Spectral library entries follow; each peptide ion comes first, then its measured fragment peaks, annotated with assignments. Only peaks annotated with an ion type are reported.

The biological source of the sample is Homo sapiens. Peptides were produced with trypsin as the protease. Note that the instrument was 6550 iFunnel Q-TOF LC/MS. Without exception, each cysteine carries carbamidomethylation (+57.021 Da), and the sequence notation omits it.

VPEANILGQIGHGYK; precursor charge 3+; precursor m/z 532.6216
197.125 ... 243 [b2]
299.172 ... 153 [int(ANI)]
367.195 ... 90 [y3]
421.706 ... 110 [y8-NH3++]
430.225 ... 421 [y8++]
486.763 ... 121 [y9++]
494.226 ... 86 [b5-NH3]
499.599 ... 783 [y14+++]
499.932 ... 999 [y14+++ 13C]
511.248 ... 99 [b5]
525.264 ... 125 [int(PEANI)]
543.309 ... 65 [y10++]
561.275 ... 227 [y5]
624.333 ... 247 [b6]
700.366 ... 143 [y13++]
748.893 ... 558 [y14++]
842.412 ... 100 [y8-NH3]
859.436 ... 266 [y8]
905.461 ... 69 [b9-NH3]
972.528 ... 94 [y9]
Match confidence: very strong

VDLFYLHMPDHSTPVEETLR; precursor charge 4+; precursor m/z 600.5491
120.080 ... 234 [immonium F]
169.132 ... 298 [int(PV-CO)]
175.117 ... 147 [y1]
187.107 ... 999 [a2]
197.128 ... 216 [int(PV)]
215.102 ... 911 [b2]
261.157 ... 247 [int(LF)]
389.248 ... 164 [y3]
422.229 ... 539 [y7++]
518.289 ... 462 [y4]
539.244 ... 140 [int(DLFY)]
596.289 ... 232 [parent-NH3++++]
607.294 ... 197 [b10-H2O++]
642.312 ... 212 [y11++]
647.331 ... 443 [y5]
690.835 ... 438 [y12++]
729.027 ... 429 [y18+++]
756.360 ... 222 [y13++]
767.376 ... 389 [y19+++]
769.851 ... 163 [b13-H2O++]
815.876 ... 143 [y14-H2O++]
824.880 ... 224 [y14++]
827.385 ... 160 [b14++]
843.454 ... 600 [y7]
Match confidence: very strong

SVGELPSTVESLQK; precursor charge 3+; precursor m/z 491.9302
102.054 ... 371 [immonium E]
129.102 ... 195 [y1-H2O]
147.111 ... 427 [y1]
159.112 ... 999 [a2]
187.107 ... 962 [b2]
244.130 ... 135 [b3]
258.142 ... 110 [y2-NH3]
275.166 ... 150 [y2]
300.151 ... 205 [int(GEL)]
373.168 ... 238 [b4]
402.724 ... 114 [y7++]
485.765 ... 195 [y9-H2O++]
486.259 ... 509 [b5]
551.311 ... 157 [y10++]
604.326 ... 482 [y5]
703.393 ... 230 [y6]
988.528 ... 171 [y9]
Match confidence: very strong

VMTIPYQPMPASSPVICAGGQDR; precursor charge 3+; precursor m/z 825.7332
101.070 ... 354 [immonium Q]
186.088 ... 228 [int(GQ)]
203.121 ... 227 [a2]
226.117 ... 281 [int(QP)]
238.117 ... 277 [y4++]
290.144 ... 234 [y2]
314.156 ... 505 [b3-H2O]
332.160 ... 669 [b3]
382.159 ... 288 [y7++]
389.182 ... 712 [int(PYQ)]
397.187 ... 210 [int(PMPA)]
417.252 ... 455 [a4]
427.232 ... 616 [b4-H2O]
438.704 ... 444 [y8++]
445.244 ... 660 [b4]
475.216 ... 243 [y4]
532.241 ... 633 [y5]
536.760 ... 999 [y10++]
603.279 ... 195 [y6]
707.838 ... 387 [y14++]
763.314 ... 892 [y7]
815.402 ... 225 [b7-H2O]
816.388 ... 412 [b7-NH3]
821.878 ... 221 [y16++]
833.421 ... 322 [b7]
876.393 ... 743 [y8]
975.466 ... 272 [y9]
1006.952 ... 268 [y19-H2O++]
1015.973 ... 778 [y19++]
1072.517 ... 749 [y10]
1385.670 ... 222 [b13-H2O]
Match confidence: very strong

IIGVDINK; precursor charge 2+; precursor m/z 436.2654
129.100 ... 41 [y1-H2O]
147.113 ... 15 [y1]
157.096 ... 31 [int(GV)]
199.179 ... 863 [a2]
227.174 ... 548 [b2]
374.238 ... 53 [y3]
379.726 ... 62 [y7++]
383.263 ... 28 [b4]
471.249 ... 22 [y4-H2O]
628.330 ... 20 [y6-NH3]
645.355 ... 999 [y6]
741.412 ... 18 [y7-NH3]
758.442 ... 83 [y7]
Match confidence: very strong